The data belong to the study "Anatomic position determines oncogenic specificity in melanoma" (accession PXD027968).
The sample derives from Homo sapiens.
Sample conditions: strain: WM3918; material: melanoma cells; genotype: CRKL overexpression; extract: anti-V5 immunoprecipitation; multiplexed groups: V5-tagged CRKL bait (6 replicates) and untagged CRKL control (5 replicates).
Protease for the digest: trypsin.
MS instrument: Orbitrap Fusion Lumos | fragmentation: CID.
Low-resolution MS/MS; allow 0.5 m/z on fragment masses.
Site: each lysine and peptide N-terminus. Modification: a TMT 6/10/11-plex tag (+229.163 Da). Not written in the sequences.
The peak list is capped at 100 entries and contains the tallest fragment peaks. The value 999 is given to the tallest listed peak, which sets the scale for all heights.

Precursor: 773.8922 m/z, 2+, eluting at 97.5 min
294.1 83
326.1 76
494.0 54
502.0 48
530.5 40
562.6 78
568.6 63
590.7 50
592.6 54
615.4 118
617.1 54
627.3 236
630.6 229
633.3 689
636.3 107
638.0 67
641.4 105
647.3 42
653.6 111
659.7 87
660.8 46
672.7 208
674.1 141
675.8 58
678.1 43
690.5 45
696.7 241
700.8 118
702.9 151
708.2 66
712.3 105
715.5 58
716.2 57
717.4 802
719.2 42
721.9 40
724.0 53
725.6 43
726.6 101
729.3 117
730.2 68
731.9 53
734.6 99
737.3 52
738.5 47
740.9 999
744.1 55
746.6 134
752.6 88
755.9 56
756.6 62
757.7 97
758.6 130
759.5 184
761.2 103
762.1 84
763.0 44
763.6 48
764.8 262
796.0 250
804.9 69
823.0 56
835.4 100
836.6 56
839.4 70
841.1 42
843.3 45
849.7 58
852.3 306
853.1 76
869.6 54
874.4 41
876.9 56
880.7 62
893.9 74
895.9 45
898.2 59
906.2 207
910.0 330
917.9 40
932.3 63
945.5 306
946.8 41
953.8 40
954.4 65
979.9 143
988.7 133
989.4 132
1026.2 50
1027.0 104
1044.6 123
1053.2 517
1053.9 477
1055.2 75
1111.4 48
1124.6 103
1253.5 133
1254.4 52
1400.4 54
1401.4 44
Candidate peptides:
- GQSLGYAFAEFQ	probable, 85%
Chemical formula: C69[13C]4H104N15[15N]O21; Theoretical neutral mass: 1545.7666 Da; Mass error: +2.1 ppm; Species: Homo sapiens; Observed mass: 1545.770 Da; Stretches of unproven order: G1-S3, G5-Y6
Fragment annotation:
ion	m/z
y2	294.1
y4	494.0
b3	502.0
b4	615.4
y6	712.3
p-H2O++	764.8
b6	835.4
b6 M+1	836.6
b7	906.2
y8	932.3
b8	1053.2
b9	1124.6
b10	1253.5
b10 M+1	1254.4
b11	1400.4
b11 M+1	1401.4